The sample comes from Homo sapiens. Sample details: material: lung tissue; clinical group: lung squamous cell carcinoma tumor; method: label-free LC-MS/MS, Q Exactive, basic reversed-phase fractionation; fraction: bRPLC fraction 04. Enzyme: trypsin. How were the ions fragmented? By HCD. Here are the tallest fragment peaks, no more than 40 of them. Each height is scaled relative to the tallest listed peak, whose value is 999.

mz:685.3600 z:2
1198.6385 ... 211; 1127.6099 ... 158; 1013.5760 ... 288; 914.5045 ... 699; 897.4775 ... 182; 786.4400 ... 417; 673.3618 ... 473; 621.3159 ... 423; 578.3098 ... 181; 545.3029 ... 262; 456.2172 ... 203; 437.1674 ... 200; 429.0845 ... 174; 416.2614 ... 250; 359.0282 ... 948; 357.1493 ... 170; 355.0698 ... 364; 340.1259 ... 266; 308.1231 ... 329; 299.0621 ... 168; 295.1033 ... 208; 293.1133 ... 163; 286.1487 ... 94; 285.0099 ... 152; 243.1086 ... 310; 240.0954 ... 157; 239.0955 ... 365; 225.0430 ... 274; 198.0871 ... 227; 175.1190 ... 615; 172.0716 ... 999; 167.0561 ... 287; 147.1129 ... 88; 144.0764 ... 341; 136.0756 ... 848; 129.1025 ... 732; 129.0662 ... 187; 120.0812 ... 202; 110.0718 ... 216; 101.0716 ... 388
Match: [Carbamyl]-QANVQIQEIQR (secure, 99%)
Modified residues: carbamylation on the N-terminus
Elemental formula: C56H96N20O20
Mass error: -4.0 ppm
Cleavages seen: 9 of 10
Protein: LINE-1 retrotransposable element ORF1 protein (L1RE1, Q9UN81)
Organism: Homo sapiens
Neutral mass: 1368.705 Da
What each peak is: 101.0716 is imm Q, 144.0764 is a1, 172.0716 is b1, 175.1190 is y1, 243.1086 is b2, 286.1487 is y2-NH3, 340.1259 is b3-NH3, 357.1493 is b3, 416.2614 is y3, 456.2172 is b4, 545.3029 is y4, 673.3618 is y5, 786.4400 is y6, 897.4775 is y7-NH3, 914.5045 is y7, 1013.5760 is y8, 1127.6099 is y9, 1198.6385 is y10